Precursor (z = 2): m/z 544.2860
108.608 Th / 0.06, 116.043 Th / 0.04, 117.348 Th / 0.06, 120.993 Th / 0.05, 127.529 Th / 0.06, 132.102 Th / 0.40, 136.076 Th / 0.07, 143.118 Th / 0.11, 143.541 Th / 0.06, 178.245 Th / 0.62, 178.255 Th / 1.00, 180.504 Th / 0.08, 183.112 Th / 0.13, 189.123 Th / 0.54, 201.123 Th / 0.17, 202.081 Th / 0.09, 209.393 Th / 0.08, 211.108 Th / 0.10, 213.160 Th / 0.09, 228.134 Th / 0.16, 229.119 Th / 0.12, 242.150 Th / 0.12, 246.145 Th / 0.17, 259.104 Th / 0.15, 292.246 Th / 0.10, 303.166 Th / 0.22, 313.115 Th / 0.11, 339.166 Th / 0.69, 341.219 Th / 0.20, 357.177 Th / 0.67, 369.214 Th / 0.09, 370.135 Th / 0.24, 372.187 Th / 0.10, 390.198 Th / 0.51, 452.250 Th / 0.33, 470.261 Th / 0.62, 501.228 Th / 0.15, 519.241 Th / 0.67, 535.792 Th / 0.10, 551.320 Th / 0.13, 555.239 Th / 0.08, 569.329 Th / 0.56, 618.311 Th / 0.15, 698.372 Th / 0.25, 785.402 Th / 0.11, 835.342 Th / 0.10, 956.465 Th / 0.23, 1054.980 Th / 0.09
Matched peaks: y1 at 132.102; y2 at 189.123; y3 at 303.166; y6 at 618.311; b2 at 242.150; b3 at 341.219; b4 at 470.261; b7 at 785.402; b9 at 956.465; b4-18 at 452.250
Interpretation: QLVESDINGL (confidence 99%)
Molecular formula: C46H78N12O18 | Calculated mass: 1086.5557 Da | Backbone bonds with an ion: 6 of 9 | Neutral mass: 1086.557 Da

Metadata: Sample: Homo sapiens. The protein sample was treated with trypsin for digestion. Note that the data were acquired on Orbitrap Fusion Lumos with HCD fragmentation.